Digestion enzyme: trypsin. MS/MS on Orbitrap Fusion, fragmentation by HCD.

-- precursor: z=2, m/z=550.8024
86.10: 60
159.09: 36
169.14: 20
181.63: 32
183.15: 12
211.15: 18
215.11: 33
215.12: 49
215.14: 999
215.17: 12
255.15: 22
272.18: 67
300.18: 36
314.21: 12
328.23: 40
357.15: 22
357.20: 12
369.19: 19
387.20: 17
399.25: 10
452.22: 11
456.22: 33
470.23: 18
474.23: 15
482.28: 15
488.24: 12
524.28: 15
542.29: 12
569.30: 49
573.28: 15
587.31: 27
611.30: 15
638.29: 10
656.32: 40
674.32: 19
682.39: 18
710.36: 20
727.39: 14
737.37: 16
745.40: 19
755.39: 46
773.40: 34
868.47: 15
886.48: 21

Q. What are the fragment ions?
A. 215.14 (y2 +PV), 328.23 (y3 +L), 300.18 (b2 +WL), 357.20 (b3 +G), 573.28 (b5 +SE), 674.32 (b6 +T), 773.40 (b7 +V), 886.48 (b8 +L), 656.32 (b6-H2O), 755.39 (b7-H2O), 868.47 (b8-H2O), 272.18 (a2), 745.40 (a7), 183.15 (int. LP-CO), 211.15 (int. LP), 86.10 (imm L/I), 159.09 (imm W)

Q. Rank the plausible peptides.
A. WLGSETVLPV
P(correct): 0.99
Could also be: none

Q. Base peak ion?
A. Identity of m/z 215.14: y2 - the last 2 residues (PV), charge 1+.

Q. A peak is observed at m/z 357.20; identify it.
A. It is b3 at m/z 357.20: the first 3 residues (WLG), charge 1+.

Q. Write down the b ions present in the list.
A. b2, b3, b5, b6, b7 and b8.